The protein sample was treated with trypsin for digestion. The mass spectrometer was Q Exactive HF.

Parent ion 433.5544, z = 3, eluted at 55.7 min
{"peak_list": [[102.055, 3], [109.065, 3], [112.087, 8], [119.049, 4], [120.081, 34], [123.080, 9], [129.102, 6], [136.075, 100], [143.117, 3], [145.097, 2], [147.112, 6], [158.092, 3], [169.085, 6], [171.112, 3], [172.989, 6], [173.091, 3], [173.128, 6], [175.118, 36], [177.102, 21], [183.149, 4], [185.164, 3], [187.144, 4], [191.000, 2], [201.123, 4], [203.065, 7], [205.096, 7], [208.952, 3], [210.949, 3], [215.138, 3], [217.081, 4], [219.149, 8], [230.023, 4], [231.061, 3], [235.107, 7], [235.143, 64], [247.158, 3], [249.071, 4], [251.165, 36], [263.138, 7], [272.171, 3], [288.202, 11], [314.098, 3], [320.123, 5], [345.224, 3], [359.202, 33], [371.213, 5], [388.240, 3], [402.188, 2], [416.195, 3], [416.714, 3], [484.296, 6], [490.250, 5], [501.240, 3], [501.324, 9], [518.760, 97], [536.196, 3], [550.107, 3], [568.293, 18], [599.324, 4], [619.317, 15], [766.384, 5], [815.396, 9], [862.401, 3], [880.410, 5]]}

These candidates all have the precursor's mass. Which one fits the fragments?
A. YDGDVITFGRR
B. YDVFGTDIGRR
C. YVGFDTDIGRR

C
Compare the matched b and y ions: 3 for A, 6 for B and 10 for C.

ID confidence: 99%
Peak labels:
175.118 y1
388.240 y3
501.324 y4
251.165 y4(2+)
359.202 y6(2+)
416.714 y7(2+)
490.250 y8(2+)
518.760 y9(2+)
568.293 y10(2+)
263.138 b2
158.092 y1-NH3
371.213 y3-NH3
484.296 y4-NH3
599.324 y5-NH3
815.396 y7-NH3
235.143 a2
143.117 internal IG-CO
171.112 internal IG
177.102 internal GF-CO
205.096 internal GF
217.081 internal DT
320.123 internal GFD
112.087 imm R-NH3
120.081 imm F
136.075 imm Y